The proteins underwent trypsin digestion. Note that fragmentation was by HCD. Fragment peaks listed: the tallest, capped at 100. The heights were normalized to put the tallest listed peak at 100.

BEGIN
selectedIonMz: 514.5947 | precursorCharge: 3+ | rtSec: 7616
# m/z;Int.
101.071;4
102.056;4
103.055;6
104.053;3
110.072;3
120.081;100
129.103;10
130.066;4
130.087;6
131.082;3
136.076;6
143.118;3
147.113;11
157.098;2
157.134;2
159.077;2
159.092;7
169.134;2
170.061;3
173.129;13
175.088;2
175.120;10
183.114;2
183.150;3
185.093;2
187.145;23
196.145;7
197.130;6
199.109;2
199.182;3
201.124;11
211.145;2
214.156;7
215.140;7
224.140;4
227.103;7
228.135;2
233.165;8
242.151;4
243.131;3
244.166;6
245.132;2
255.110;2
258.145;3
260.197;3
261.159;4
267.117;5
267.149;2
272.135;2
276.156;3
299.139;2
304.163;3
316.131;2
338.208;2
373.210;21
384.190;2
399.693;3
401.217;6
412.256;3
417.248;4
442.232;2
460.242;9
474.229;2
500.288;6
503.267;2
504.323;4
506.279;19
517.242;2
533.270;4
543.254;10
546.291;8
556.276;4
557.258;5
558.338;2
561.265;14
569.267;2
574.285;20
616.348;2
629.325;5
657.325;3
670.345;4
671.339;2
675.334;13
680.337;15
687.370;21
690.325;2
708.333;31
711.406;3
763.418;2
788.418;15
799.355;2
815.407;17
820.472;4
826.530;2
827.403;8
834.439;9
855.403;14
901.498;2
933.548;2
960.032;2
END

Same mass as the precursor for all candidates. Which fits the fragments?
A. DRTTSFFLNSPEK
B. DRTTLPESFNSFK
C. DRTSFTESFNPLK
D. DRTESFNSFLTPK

DRTTSFFLNSPEK, choice A. Matching the b and y ions to the spectrum gives 12 for A, 3 for B, 5 for C and 3 for D.

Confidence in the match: 99%
Annotated peaks: 120.08 [immonium F] | 708.33 [b6+] | 687.37 [y6+] | 373.21 [y3+] | 574.29 [y5+] | 680.34 [a6+] | 855.40 [b7+] | 561.27 [b5+] | 147.11 [y1+] | 543.25 [b5-H2O+] | 129.10 [y1-H2O+] | 834.44 [y7+] | 460.24 [y4+] | 827.40 [a7+] | 233.17 [internal FL-CO] | 227.10 [internal PE] | 130.09 [y1-NH3+] | 557.26 [y5-NH3+] | 533.27 [a5+] | 556.28 [y5-H2O+] | 261.16 [internal FL] | 670.35 [y6-NH3+] | 102.06 [immonium E] | 258.15 [y2-H2O+] | 276.16 [y2+] | 199.11 [internal PE-CO] | 255.11 [b2-NH3+] | 690.33 [b6-H2O+] | 442.23 [y4-H2O+] | 272.14 [b2+] | 185.09 [internal SP] | 474.23 [b4+] | 228.14 [internal LN] | 157.10 [internal SP-CO]